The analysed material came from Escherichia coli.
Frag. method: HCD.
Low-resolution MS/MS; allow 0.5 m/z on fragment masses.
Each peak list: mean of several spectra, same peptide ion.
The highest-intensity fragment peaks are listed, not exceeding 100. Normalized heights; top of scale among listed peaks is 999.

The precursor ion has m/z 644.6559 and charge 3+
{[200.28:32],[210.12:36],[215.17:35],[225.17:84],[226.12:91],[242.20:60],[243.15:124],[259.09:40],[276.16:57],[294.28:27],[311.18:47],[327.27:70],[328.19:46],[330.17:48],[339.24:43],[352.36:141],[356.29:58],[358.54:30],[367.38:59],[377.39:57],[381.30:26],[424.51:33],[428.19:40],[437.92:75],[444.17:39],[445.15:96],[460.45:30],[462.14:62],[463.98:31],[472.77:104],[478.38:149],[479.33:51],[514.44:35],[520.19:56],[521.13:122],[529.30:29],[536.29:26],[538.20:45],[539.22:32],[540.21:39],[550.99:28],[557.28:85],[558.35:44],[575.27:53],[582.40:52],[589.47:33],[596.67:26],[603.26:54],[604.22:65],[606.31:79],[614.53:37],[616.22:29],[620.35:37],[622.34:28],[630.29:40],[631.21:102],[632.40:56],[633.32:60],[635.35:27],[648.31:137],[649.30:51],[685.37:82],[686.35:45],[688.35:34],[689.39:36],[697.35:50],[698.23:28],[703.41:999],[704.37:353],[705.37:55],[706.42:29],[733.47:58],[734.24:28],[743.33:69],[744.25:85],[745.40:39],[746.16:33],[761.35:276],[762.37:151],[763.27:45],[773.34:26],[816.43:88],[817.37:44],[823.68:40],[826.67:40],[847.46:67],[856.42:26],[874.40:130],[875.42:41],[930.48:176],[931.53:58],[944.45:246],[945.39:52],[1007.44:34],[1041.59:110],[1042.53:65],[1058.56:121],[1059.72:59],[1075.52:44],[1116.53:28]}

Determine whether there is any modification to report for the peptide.
Reportable modification: yes; oxidation on M2.

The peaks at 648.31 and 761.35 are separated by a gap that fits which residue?
The observed gap, 113.04, agrees with the residue mass of leucine or isoleucine (L/I), 113.08.

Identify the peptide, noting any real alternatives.
QM[+15.9949]ADWLIQNIPQTTEK
Match probability: 0.99

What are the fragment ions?
478.38 is y4, 703.41 is y6, 352.36 is y6²⁺, 816.43 is y7, 930.48 is y8, 1058.56 is y9, 462.14 is b4, 648.31 is b5, 761.35 is b6, 874.40 is b7, 1116.53 is b9, 685.37 is y6-H2O, 330.17 is b3-NH3, 444.17 is b4-H2O, 445.15 is b4-NH3, 630.29 is b5-H2O, 631.21 is b5-NH3, 743.33 is b6-H2O, 744.25 is b6-NH3, 856.42 is b7-H2O, 479.33 is y4 13C, 649.30 is b5 13C, 704.37 is y6 13C, 745.40 is b6-NH3 13C, 762.37 is b6 13C, 817.37 is y7 13C, 875.42 is b7 13C, 931.53 is y8 13C, 1059.72 is y9 13C

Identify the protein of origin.
Protein YciE (yciE, P21363), residues 139 to 154.

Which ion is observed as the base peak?
m/z 703.41 is y6: the last 6 residues (PQTTEK), charge 1+.

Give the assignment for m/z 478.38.
m/z 478.38 is due to y4, that is, the last 4 residues (TTEK), charge 1+.

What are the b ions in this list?
b4, b5, b6, b7 and b9.